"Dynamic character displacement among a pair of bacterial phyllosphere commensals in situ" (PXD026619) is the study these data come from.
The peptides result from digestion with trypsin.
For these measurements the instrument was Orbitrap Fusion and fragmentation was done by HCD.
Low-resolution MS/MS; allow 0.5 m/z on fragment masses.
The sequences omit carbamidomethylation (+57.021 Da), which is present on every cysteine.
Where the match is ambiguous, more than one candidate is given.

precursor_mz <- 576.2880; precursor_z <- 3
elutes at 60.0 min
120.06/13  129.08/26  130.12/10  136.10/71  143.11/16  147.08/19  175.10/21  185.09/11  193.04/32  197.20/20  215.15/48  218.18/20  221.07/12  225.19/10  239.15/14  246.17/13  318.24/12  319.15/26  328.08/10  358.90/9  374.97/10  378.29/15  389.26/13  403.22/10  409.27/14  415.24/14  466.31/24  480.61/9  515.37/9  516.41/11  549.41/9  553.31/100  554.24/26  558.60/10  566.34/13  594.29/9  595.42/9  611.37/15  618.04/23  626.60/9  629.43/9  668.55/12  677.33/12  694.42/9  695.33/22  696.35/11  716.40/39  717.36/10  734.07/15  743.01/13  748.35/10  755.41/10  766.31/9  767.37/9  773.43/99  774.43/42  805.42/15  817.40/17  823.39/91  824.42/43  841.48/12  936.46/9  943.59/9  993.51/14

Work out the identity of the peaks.
147.08 [y1 +K], 218.18 [y2 +A], 319.15 [y3 +T], 466.31 [y4 +F], 553.31 [y5 +S], 716.40 [y6 +Y], 358.90 [y6 2+], 773.43 [y7 +G], 943.59 [y9 +GL], 558.60 [y11 2+ +TA], 677.33 [y13 2+ +TH], 743.01 [y14 2+ +M], 841.48 [b8], 129.08 [y1-H2O], 225.19 [b2-H2O], 594.29 [b5-H2O], 695.33 [b6-H2O], 823.39 [b8-H2O], 936.46 [b9-H2O], 993.51 [b10-H2O], 215.15 [a2], 755.41 [b14 2+ or y7-H2O], 120.06 [immonium F], 136.10 [immonium Y], 554.24 [y5 isotope], 696.35 [b6-H2O isotope], 717.36 [y6 isotope], 774.43 [y7 isotope], 824.42 [b8-H2O isotope]

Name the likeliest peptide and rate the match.
ELMTHTAGLGYSFTAK
P(correct): 0.99
Alternatives: none close